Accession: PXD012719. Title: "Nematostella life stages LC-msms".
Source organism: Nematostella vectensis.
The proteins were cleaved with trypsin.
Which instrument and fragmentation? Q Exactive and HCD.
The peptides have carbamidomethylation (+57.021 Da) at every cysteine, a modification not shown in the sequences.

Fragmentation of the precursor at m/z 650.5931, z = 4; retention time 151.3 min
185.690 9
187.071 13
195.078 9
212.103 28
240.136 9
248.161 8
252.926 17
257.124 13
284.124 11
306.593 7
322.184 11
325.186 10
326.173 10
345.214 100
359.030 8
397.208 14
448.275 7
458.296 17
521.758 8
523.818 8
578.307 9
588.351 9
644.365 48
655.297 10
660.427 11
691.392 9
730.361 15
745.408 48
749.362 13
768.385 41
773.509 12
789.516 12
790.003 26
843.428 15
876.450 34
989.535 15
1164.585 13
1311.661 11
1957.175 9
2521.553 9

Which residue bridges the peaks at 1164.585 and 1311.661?
Gap: 147.076 | Match: phenylalanine (F) | Residue mass: 147.068

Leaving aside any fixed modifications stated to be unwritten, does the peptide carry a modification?
Nope.

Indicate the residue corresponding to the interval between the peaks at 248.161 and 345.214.
The match is proline (P): gap 97.053, residue mass 97.053.

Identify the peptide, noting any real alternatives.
{"ADGGKEPLPEGIFWLLMTGEIPTK": "confident"}

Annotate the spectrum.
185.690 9 unassigned
187.071 13 b_2
195.078 9 unassigned
212.103 28 unassigned
240.136 9 unassigned
248.161 8 y_2
252.926 17 unassigned
257.124 13 unassigned
284.124 11 int PEG
306.593 7 unassigned
322.184 11 unassigned
325.186 10 unassigned
326.173 10 unassigned
345.214 100 y_3
359.030 8 unassigned
397.208 14 int LPEG
448.275 7 unassigned
458.296 17 y_4
521.758 8 unassigned
523.818 8 unassigned
578.307 9 unassigned
588.351 9 unassigned
644.365 48 y_6
655.297 10 b_7
660.427 11 unassigned
691.392 9 unassigned
730.361 15 int PEGIFW
745.408 48 y_7
749.362 13 b_14 2+
768.385 41 b_8
773.509 12 unassigned
789.516 12 unassigned
790.003 26 unassigned
843.428 15 y_23 3+
876.450 34 y_8
989.535 15 y_9
1164.585 13 b_12
1311.661 11 b_13
1957.175 9 unassigned
2521.553 9 unassigned